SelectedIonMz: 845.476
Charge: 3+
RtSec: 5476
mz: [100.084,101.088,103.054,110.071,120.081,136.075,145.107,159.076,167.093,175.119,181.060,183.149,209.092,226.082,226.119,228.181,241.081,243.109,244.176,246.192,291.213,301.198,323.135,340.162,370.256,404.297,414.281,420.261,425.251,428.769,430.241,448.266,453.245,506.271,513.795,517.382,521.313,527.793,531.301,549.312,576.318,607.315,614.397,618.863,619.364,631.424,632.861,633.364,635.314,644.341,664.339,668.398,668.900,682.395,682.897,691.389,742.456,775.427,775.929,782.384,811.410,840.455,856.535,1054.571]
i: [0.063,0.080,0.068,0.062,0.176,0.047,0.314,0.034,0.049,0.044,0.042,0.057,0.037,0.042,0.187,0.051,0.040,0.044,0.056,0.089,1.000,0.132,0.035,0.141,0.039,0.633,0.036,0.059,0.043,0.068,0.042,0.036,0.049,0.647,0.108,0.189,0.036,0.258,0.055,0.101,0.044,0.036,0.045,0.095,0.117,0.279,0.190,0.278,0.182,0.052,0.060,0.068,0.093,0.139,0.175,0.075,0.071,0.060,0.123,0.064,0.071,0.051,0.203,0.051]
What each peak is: 291.213 is y1; 506.271 is b3; 404.297 is y2; 145.107 is intact tag; 631.424 is y4; 633.364 is b8^2+i; 527.793 is b6^2; 856.535 is y6; 632.861 is b8^2; 517.382 is y3; 226.119 is int PQ; 635.314 is b4; 120.081 is Imm-F; 682.897 is b9^2+i; 340.162 is int PQN; 682.395 is b9^2; 549.312 is int EFK[iTRAQ4plex]; 742.456 is y5-17; 428.769 is y6^2; 782.384 is b5; 664.339 is int DEFK[iTRAQ4plex]; 775.427 is b10^2; 420.261 is y6-17^2; 244.176 is b1; 531.301 is int EFK[iTRAQ4plex]-18; 1054.571 is b6; 453.245 is int PQNL; 614.397 is y4-17; 243.109 is int QN; 576.318 is b7^2; 370.256 is int K[iTRAQ4plex]P; 607.315 is a4
Peptide matches:
* [iTRAQ4plex]-VFDEFK[iTRAQ4plex]PLVE[Carbamidomethyl]EPQNLIK[iTRAQ4plex], 0.80
* [iTRAQ4plex]-VFDEFK[iTRAQ4plex]PLVEE[Carbamidomethyl]PQNLIK[iTRAQ4plex], 0.05
Same sequence; the site is what is uncertain.
Protein: Albumin (ALB, P02768)
Neutral mass: 2533.406 Da

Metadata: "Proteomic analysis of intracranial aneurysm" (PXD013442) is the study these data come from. Sample species: Homo sapiens. The sample: material: brain vessel tissue; groups in itraq mix: control and three intracranial aneurysm subgroups (pooled). The protease here was trypsin. Spectra were acquired by HCD fragmentation; the instrument was LTQ Orbitrap.